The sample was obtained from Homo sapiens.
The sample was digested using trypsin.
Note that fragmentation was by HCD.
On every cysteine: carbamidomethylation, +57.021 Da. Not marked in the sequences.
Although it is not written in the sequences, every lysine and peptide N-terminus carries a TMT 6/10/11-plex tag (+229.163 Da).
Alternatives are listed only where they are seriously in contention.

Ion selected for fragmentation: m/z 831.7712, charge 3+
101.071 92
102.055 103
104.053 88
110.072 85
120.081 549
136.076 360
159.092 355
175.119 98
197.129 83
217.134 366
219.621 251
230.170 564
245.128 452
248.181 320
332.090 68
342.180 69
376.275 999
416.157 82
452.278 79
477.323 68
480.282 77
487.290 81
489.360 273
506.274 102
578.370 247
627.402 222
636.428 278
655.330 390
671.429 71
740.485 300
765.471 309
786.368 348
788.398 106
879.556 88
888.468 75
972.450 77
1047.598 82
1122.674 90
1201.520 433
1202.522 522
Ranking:
* YFDMWGGDVAPFIEFLK, 99%
PTMs: only the fixed ones
Error: +2.5 ppm
Intensity explained: 71%
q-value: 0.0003
Protein match: Protein FAM3C (FAM3C, Q92520)
Protein's organism: Homo sapiens
Observed mass: 2492.292 Da
Order not shown by the fragments: Y1-D3, G6-D8, V9-A10, P11-I13
Fragment ions:
376.275  y1
489.360  y2
636.428  y3
765.471  y4
1122.674  y7
655.330  b3
786.368  b4
972.450  b5
1201.520  b8
217.134  internal-PF-CO
245.128  internal-PF
416.157  internal-WGGD
102.055  Imm-E
104.053  Imm-M
120.081  Imm-F
136.076  Imm-Y
159.092  Imm-W
230.170  intact tag
1202.522  b8 isotope
Likely co-fragmented peptide: VIQGLYSGVTTVELDTLAAETAATLTTK (4+), giving y2 477.323, y3 578.370, b4 627.402, b5 740.485, b8 1047.598